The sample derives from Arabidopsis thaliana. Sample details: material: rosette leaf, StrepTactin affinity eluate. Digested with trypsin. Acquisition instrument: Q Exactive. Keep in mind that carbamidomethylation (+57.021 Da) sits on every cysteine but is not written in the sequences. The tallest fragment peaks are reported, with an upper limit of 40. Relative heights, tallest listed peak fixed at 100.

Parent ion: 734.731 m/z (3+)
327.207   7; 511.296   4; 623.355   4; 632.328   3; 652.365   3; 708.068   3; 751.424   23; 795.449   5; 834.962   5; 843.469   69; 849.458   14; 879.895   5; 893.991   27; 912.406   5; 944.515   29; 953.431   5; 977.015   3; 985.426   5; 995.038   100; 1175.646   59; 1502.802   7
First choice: NVTTTPSPTKPTKPETFISR (90%)
Monoisotopic mass: 2201.1692 Da | Intensity explained: 88% | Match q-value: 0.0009 | Neutral mass: 2201.171 Da | Specificity: one end was not made by the enzyme
Peak identities:
327.207   7 (int(PTK)); 511.296   4 (?); 623.355   4 (y5); 632.328   3 (?); 652.365   3 (?); 708.068   3 (?); 751.424   23 (y13^2+); 795.449   5 (?); 834.962   5 (y15-17^2+); 843.469   69 (y15^2+); 849.458   14 (y7); 879.895   5 (?); 893.991   27 (y16^2+); 912.406   5 (?); 944.515   29 (y17^2+); 953.431   5 (?); 977.015   3 (?); 985.426   5 (?); 995.038   100 (y18^2+); 1175.646   59 (y10); 1502.802   7 (?)